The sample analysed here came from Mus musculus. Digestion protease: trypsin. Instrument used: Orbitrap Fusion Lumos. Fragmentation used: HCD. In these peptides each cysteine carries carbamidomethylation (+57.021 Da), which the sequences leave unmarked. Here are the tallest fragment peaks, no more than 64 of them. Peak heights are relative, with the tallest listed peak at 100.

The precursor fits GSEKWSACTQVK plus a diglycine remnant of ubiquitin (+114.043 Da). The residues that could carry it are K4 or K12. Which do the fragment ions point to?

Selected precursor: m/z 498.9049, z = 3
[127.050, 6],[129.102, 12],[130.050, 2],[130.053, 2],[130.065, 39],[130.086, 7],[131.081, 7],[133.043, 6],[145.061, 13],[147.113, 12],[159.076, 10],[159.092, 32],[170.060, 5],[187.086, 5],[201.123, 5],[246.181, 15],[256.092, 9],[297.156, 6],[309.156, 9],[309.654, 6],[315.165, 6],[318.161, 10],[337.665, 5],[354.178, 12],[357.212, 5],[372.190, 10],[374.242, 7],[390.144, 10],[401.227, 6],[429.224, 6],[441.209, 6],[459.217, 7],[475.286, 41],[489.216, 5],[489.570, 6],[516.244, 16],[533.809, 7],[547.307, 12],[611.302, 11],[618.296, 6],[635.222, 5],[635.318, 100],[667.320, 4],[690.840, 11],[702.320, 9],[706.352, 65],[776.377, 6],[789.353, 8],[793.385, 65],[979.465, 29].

Site assignment: K4 (GSEK(+114.04)WSACTQVK). The assignment to K4 agrees with y5 at 635.318, y6 at 706.352 and y7 at 793.385, while the assignment to K12 does not.

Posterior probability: 99%
Interpreted peaks: 127.050 = b2-H2O; 129.102 = y1-H2O; 130.086 = y1-NH3; 131.081 = internal SA-CO; 133.043 = imm(C(cam)); 145.061 = b2; 147.113 = y1; 159.076 = internal SA; 159.092 = imm(W); 246.181 = y2; 256.092 = b3-H2O; 309.156 = y5-H2O^2; 309.654 = y5-NH3^2; 318.161 = y5^2; 354.178 = internal EK(+114.04)-H2O; 357.212 = y3-NH3; 372.190 = internal EK(+114.04); 374.242 = y3; 390.144 = internal CTQ; 401.227 = internal K(+114.04)W-CO; 429.224 = internal K(+114.04)W; 441.209 = internal SEK(+114.04)-H2O; 459.217 = internal SEK(+114.04); 475.286 = y4; 516.244 = b4; 611.302 = y9^2; 618.296 = y5-NH3; 635.318 = y5; 667.320 = y10-NH3^2; 702.320 = b5; 706.352 = y6; 789.353 = b6; 793.385 = y7; 979.465 = y8